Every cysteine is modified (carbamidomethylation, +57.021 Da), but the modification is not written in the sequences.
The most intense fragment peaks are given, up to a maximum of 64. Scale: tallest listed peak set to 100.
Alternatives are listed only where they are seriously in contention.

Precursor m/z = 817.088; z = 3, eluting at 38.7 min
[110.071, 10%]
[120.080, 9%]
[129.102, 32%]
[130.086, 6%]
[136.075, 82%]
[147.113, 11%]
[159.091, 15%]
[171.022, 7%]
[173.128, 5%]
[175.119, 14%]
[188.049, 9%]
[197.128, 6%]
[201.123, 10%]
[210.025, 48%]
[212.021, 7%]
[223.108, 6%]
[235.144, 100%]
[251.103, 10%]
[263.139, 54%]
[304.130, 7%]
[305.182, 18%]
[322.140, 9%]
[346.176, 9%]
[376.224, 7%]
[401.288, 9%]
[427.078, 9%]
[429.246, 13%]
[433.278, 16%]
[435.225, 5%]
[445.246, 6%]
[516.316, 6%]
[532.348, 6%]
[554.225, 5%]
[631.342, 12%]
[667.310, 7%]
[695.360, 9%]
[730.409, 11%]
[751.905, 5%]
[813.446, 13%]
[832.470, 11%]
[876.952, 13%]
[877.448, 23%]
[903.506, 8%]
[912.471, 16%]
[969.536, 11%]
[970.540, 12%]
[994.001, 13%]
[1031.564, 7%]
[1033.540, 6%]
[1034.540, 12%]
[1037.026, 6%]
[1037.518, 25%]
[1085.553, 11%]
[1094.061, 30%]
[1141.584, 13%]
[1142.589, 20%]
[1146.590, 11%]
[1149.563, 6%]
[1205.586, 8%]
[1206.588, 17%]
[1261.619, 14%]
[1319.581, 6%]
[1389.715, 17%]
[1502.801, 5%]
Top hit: YVLSYASYIKDDQAGGWVKGTK [99%]
Monoisotopic mass: 2448.2325 Da; Matched intensity: 66%; Bond coverage: 16 of 21; Species: Prevotella intermedia; Neutral mass: 2448.242 Da; Stretches of unproven order: Y1-V2, S7-Y8, G15-W17, G20-T21
Assignments:
129.10,y1-H2O
130.09,y1-NH3
136.08,imm Y
147.11,y1
159.09,imm W
173.13,internal LS-CO
201.12,internal LS
223.11,internal SY-CO
235.14,a2
251.10,internal SY
263.14,b2
304.13,internal SYA-H2O
305.18,y3
322.14,internal SYA
376.22,b3
433.28,y4
435.23,internal LSYA
445.25,b4-H2O
532.35,y5
695.36,y13^2+
751.91,y14^2+
832.47,y8
876.95,y16^2+
877.45,y16^2+ 13C
903.51,y9
912.47,y17^2+
994.00,y18^2+
1031.56,y10
1037.52,y19^2+
1085.55,y20-NH3^2+
1094.06,y20^2+
1146.59,y11
1261.62,y12
1389.72,y13
1502.80,y14

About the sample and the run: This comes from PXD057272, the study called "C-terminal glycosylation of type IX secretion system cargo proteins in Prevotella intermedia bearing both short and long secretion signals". The specimen is from Prevotella intermedia ATCC 25611 = DSM 20706. Sample conditions: strain: ATCC 25611; medium: brain-heart infusion and tryptic soy broth with hemin, vitamin K and cysteine; time: 24 h growth. Digestion enzyme: trypsin. MS used: Orbitrap Fusion Lumos.